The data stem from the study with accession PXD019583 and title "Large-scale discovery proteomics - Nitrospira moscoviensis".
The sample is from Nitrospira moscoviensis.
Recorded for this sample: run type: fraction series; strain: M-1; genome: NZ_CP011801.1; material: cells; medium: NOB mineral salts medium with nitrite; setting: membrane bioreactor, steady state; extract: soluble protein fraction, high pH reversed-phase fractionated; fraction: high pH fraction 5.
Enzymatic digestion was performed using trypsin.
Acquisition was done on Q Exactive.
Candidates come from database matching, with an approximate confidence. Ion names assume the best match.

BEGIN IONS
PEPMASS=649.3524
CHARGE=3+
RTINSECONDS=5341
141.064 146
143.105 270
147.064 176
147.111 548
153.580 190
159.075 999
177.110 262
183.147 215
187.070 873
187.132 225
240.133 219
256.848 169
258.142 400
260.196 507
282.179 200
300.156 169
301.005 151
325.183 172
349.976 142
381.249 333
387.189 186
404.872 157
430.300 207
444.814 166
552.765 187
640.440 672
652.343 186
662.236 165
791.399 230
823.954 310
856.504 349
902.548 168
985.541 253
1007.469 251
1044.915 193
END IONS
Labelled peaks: 147.111 = y1+, 159.075 = a2+, 187.070 = b2+, 240.133 = internal EK-H2O, 258.142 = internal EK, 260.196 = y2+, 282.179 = internal PIA, 300.156 = b3+, 381.249 = internal PIAV, 387.189 = b4+, 430.300 = y4+, 640.440 = y6+, 823.954 = y15++, 856.504 = y8+, 985.541 = y9+
Plausible peptides:
- DAISGLFEKETDPIAVIK - 99%
Modified residues: none
Chemical formula: C88H144N20O29
Monoisotopic mass: 1945.0408 Da
Bond coverage: 9 of 17
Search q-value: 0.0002
Protein match: Phosphate transport regulator (NITMOv2_0712, A0A0K2G864)
Position in protein: 158-175
Taxon: Nitrospira moscoviensis